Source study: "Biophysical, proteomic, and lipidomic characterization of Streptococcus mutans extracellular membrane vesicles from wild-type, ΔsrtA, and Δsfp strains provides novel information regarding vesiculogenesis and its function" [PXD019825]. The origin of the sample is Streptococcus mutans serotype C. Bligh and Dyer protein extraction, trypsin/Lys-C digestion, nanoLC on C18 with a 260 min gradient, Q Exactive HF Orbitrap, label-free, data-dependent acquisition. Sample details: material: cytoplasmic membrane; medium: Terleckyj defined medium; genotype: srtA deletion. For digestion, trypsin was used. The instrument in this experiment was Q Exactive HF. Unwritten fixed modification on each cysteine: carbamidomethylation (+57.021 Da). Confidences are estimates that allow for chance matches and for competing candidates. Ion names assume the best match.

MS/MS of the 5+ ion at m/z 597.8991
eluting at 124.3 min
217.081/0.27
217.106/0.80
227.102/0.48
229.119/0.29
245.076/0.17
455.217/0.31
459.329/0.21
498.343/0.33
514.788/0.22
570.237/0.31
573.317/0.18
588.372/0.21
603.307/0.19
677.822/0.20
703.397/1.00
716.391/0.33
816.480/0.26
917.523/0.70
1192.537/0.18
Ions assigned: 217.08 DE-CO internal; 227.10 PE internal; 229.12 b2+; 245.08 DE internal; 455.22 b4+; 459.33 y4+; 514.79 y9-H2O++; 570.24 PELDD internal; 573.32 y10++; 588.37 y5+; 677.82 b12++; 703.40 y6+; 816.48 y7+; 917.52 y8+
Putative IDs:
1. EVPELDDELAKDIDEEVETLDELKAK, very likely, 90%
Mods: none; Molecular formula: C128H209N29O52; Monoisotopic mass: 2984.4601 Da; Mass error: -0.3 ppm; Intensity explained: 73%; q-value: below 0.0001; Observed mass: 2984.459 Da; Residues whose order the peaks leave open: E1-V2, P3-E4, L5-D12, I13-E16, V17-E18, L23-K26